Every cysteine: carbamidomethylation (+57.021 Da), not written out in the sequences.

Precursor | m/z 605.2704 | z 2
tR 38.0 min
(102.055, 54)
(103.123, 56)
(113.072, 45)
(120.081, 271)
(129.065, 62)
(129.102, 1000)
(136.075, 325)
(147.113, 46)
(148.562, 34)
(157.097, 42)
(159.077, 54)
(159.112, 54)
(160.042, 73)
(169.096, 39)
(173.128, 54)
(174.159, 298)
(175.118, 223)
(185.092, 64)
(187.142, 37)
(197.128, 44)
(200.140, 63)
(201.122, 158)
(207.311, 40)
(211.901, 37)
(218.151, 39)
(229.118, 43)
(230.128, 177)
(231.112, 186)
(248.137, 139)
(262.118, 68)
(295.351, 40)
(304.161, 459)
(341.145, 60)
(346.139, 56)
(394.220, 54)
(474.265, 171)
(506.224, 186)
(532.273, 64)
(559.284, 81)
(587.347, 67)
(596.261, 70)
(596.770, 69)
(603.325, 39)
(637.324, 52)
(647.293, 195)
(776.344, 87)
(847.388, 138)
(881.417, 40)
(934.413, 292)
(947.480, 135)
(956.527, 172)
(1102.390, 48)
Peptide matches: {"QFSAEDLDER": "very high, 99%"}
Modified residues: none
Chemical formula: C50H76N14O21
Backbone bonds with an ion: 7 of 9
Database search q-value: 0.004
Precursor neutral mass: 1208.526 Da
Annotated peaks: 175.118: y1; 304.161: y2; 532.273: y4; 647.293: y5; 776.344: y6; 847.388: y7; 934.413: y8; 346.139: b3-17; 248.137: a2; 596.261: prec-18^2; 596.770: prec-17^2; 102.055: imm E; 120.081: imm F

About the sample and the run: The digestion used trypsin. Acquired on Q Exactive.